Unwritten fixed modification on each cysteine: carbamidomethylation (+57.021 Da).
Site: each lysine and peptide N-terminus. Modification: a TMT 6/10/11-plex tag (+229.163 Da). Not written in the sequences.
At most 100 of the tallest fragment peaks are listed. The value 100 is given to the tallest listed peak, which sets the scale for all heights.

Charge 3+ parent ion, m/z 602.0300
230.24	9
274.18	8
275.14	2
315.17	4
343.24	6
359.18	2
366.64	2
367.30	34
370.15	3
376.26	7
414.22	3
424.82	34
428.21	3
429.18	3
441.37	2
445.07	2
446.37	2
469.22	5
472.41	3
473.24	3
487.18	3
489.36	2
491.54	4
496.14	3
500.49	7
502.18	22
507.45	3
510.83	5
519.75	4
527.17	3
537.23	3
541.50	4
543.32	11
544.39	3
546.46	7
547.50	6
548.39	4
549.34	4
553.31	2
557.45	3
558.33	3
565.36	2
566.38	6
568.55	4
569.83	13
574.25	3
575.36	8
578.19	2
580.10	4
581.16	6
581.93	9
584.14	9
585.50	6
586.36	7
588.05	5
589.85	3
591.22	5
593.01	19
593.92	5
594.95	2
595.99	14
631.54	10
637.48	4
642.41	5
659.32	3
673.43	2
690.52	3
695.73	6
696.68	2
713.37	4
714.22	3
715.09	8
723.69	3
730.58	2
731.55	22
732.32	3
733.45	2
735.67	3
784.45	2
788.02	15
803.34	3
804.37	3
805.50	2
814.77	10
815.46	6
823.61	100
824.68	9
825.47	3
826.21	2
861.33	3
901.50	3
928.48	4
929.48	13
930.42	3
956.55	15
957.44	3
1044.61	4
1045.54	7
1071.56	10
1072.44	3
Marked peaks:
ion	m/z
y1	376.26
y2++	367.30
y3++	424.82
y7++	581.93
y8++	631.54
y10++	731.55
b1	343.24
b2	414.22
b3	543.32
b4	642.41
b5	713.37
b6	784.45
b8	956.55
b9	1071.56
b10++	715.09
b7-H2O	823.61
prec-H2O+++	595.99
b3 M+1	544.39
b7-H2O M+1	824.68
b8 M+1	957.44
b9 M+1	1072.44
Potential peptides:
1. LAEVAAGDDKK 0.99
Chemical formula: C71[13C]12H141N16[15N]3O24
Calculated mass: 1803.0710 Da
Error: -1.6 ppm
Matched intensity: 46%
Bonds covered: 9 of 10
Organism: Rattus norvegicus
Neutral mass: 1803.068 Da
Order not shown by the fragments: G7-D8

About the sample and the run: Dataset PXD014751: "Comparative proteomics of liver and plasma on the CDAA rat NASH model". Sample species: Rattus norvegicus. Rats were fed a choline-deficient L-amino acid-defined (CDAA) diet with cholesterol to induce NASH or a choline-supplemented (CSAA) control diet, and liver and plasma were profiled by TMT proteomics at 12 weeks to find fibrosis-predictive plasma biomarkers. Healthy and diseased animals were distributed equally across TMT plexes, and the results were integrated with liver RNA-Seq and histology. Experimental condition: strain: Han Wistar (RjHan:WI); time: 12 weeks on diet; diet: CDAA and CSAA animals mixed in one TMT plex. Protein digestion was performed with trypsin. The measurements used Orbitrap Fusion Lumos as the mass spectrometer and CID for fragmentation. Fragment tolerance: 0.5 m/z.